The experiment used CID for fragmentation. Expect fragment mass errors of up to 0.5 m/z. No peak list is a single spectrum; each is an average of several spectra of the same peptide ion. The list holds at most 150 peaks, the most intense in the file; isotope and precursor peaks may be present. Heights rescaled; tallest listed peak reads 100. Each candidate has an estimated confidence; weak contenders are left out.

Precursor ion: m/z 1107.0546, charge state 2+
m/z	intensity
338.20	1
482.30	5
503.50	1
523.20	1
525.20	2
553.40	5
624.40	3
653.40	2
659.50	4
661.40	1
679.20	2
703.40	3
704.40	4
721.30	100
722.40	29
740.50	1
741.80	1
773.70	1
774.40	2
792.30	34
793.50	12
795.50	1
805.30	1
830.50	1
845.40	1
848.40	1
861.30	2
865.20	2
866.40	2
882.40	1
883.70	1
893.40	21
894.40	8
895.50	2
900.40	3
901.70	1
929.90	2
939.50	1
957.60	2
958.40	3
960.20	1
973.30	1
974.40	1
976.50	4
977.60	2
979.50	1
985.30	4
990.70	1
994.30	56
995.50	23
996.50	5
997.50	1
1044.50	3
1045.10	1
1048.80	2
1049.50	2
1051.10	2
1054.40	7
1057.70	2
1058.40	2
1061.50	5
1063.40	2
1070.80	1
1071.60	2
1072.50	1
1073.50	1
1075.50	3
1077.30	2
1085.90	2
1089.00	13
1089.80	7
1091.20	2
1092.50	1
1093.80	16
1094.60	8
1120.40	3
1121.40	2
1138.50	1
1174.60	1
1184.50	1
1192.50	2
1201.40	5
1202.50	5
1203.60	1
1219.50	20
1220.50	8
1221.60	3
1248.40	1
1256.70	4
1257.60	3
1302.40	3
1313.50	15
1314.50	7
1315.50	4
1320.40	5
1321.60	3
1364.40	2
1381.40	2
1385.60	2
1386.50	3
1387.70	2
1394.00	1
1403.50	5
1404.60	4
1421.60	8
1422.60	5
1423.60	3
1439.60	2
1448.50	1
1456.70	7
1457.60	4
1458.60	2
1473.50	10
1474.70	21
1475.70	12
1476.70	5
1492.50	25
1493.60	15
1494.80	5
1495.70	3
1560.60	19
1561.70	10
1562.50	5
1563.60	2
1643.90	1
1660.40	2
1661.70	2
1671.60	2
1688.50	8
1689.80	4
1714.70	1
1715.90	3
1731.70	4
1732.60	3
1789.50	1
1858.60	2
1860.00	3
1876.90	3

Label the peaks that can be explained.
482.30  y(4)
624.40  y(6)
721.30  y(7)
792.30  y(8)
893.40  y(9)
994.30  y(10)
1256.70  y(12)
1313.50  y(13)
1473.50  y(14)
1560.60  y(15)
525.20  b(5)
653.40  b(6)
900.40  b(8)
1120.40  b(10)
1219.50  b(11)
1320.40  b(12)
1421.60  b(13)
1492.50  b(14)
1731.70  b(17)
774.40  y(8)-H2O
976.50  y(10)-H2O
1075.50  y(11)-H2O
1201.40  b(11)-H2O
1202.50  b(11)-NH3
1302.40  b(12)-H2O
1403.50  b(13)-H2O
1474.70  b(14)-H2O
894.40  y(9) isotope
977.60  y(10)-H2O isotope
1121.40  b(10) isotope
1203.60  b(11)-NH3 isotope
1220.50  b(11) isotope
1257.60  y(12) isotope
1314.50  y(13) isotope
1321.60  b(12) isotope
1422.60  b(13) isotope
1493.60  b(14) isotope
1561.70  y(15) isotope
1732.60  b(17) isotope

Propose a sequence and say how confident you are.
LLQGLQSC[+57.0215]GYVTTAPAAGSYR - 99%